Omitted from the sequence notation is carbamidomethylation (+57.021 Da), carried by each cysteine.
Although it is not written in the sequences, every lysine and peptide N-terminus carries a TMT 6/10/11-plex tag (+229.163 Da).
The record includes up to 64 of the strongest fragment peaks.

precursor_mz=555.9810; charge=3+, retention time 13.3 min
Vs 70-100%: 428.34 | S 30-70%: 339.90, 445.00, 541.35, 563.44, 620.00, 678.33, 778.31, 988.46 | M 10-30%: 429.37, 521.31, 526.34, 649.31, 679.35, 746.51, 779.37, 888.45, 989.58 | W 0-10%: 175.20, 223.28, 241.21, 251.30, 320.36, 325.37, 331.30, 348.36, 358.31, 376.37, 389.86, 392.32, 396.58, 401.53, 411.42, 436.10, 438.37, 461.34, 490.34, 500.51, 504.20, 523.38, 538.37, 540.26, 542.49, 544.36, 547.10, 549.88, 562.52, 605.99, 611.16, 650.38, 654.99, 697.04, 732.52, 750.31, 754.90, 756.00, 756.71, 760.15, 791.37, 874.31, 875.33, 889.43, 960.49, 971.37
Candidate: QYQEPLHLPGVR
Match probability: 99%
Other candidates: nothing close
Mods: only the fixed ones
Elemental formula: C73[13C]4H121N20[15N]O20
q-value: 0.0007
From protein: Propionyl-CoA carboxylase alpha chain, mitochondrial (PCCA, P05165)
Protein positions: 419-430
Assigned peaks: 175.20 -> y1, 428.34 -> y4, 541.35 -> y5, 678.33 -> y6, 339.90 -> y6++, 791.37 -> y7, 888.45 -> y8, 445.00 -> y8++, 654.99 -> y11++, 358.31 -> b1, 521.31 -> b2, 649.31 -> b3, 778.31 -> b4, 988.46 -> b6, 563.44 -> b7++, 620.00 -> b8++, 697.04 -> b10++, 746.51 -> b11++, 504.20 -> b2-NH3, 750.31 -> a4, 429.37 -> y4 isotope, 542.49 -> y5 isotope, 650.38 -> b3 isotope, 679.35 -> y6 isotope, 779.37 -> b4 isotope, 889.43 -> y8 isotope, 989.58 -> b6 isotope

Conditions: In terms of species, the sample is from Homo sapiens. Conditions of this sample: material: cells (streptavidin-enriched proximity-labeled proteins); genotype: doxycycline-inducible AT1R-APEX overexpression; extract: biotin-streptavidin enrichment; method: TMT multiplexed labeling, Orbitrap. For digestion, trypsin was used. The peptide ions were fragmented by CID. Expect fragment mass errors of up to 0.5 m/z.